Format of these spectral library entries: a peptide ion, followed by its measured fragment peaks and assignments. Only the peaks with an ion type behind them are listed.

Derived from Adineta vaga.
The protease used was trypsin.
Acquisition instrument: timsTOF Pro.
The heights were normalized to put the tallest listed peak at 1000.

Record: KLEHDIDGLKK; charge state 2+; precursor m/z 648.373
275.208   11 (y2) | 371.230   13 (b3) | 445.315   31 (y4) | 508.290   16 (b4) | 560.342   12 (y5) | 623.317   24 (b5) |
639.363   50 (precursor-H2O++) | 673.426   24 (y6) | 736.400   13 (b6) | 788.454   34 (y7) | 851.426   41 (b7) | 908.449   29 (b8) |
925.511   60 (y8) | 993.539   24 (a9) | 1021.532   70 (b9) | 1036.544   30 (y9-H2O) | 1054.555   70 (y9) | 1149.627   54 (b10) |
1167.640   89 (y10) | 1295.738   1000 (precursor)
Conf.: 99%

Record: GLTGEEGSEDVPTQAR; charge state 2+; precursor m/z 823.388
246.154   39 (y2) | 374.218   43 (y3) | 417.162   38 (internal-TGEE) | 430.231   58 (a5) | 440.213   56 (b5-H2O) | 458.224   84 (b5) |
559.272   53 (a6) | 569.260   91 (b6-H2O) | 572.316   1000 (y5) | 587.269   129 (b6) | 644.288   62 (b7) | 671.383   131 (y6) |
687.811   33 (y13++) | 731.321   43 (b8) | 786.411   159 (y7) | 842.356   47 (b9-H2O) | 860.361   66 (b9) | 915.456   142 (y8) |
975.388   117 (b10) | 1002.485   127 (y9) | 1056.450   93 (b11-H2O) | 1059.507   334 (y10) | 1074.458   303 (b11) | 1188.550   184 (y11) |
1317.597   44 (y12) | 1374.614   118 (y13) | 1457.651   78 (y14-H2O) | 1475.667   304 (y14) | 1645.767   791 (precursor)
Conf.: 99%

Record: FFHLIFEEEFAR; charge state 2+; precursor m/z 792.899
364.235   50 (internal-HLI) | 376.196   27 (y3-NH3) | 398.216   26 (internal-FHL) | 404.213   21 (a3) | 414.193   80 (b3-H2O) | 432.203   499 (b3) |
511.305   33 (internal-FHLI) | 517.295   66 (a4) | 522.267   61 (y4) | 545.289   283 (b4) | 630.375   17 (a5) | 636.826   23 (y10-H2O++) |
651.314   116 (y5) | 658.373   307 (b5) | 719.364   59 (y11++) | 780.352   160 (y6) | 783.885   54 (precursor-H2O++) | 805.446   28 (b6) |
927.418   463 (y7) | 934.473   18 (b7) | 1040.505   564 (y8) | 1153.589   369 (y9) | 1192.564   23 (b9) | 1290.648   669 (y10) |
1437.719   116 (y11) | 1584.787   1000 (precursor)
Conf.: 99%